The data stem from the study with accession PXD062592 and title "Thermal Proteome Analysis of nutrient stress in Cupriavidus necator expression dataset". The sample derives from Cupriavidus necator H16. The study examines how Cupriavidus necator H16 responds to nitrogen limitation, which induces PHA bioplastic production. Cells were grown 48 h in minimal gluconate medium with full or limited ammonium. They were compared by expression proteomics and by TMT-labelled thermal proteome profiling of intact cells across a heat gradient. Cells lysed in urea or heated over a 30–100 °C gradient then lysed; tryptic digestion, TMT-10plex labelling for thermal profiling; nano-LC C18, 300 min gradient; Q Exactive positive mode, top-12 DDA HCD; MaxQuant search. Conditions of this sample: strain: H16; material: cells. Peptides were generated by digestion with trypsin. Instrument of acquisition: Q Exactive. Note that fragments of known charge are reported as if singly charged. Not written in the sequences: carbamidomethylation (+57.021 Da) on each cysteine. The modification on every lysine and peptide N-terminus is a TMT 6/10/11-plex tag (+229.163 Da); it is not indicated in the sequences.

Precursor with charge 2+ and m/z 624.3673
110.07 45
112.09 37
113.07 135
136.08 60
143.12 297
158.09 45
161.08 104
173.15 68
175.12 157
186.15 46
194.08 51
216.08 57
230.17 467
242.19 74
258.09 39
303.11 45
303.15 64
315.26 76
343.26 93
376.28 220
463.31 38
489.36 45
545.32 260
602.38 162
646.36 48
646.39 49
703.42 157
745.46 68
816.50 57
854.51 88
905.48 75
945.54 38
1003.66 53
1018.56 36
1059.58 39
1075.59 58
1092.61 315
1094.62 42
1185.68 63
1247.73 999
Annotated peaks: {"y1 +K": 376.28, "y3 +PE": 602.38, "y4 +T": 703.42, "y6 +SD": 905.48, "b1 +L": 343.26, "b3 +SD": 545.32, "b4 +T": 646.36, "a1": 315.26, "p": 1247.73, "intact tag": 230.17}
Top candidate: LSDTPEK (95%)
Calculated monoisotopic mass: 1246.7175 Da | Precursor error: +2.1 ppm | Bonds covered: 4 of 6 | From protein: Nicotinate phosphoribosyltransferase (pncB, Q0K8J9) | Location: 364-370 | Neutral mass: 1246.720 Da | Order not fixed by the main ion series: S2-D3, P5-E6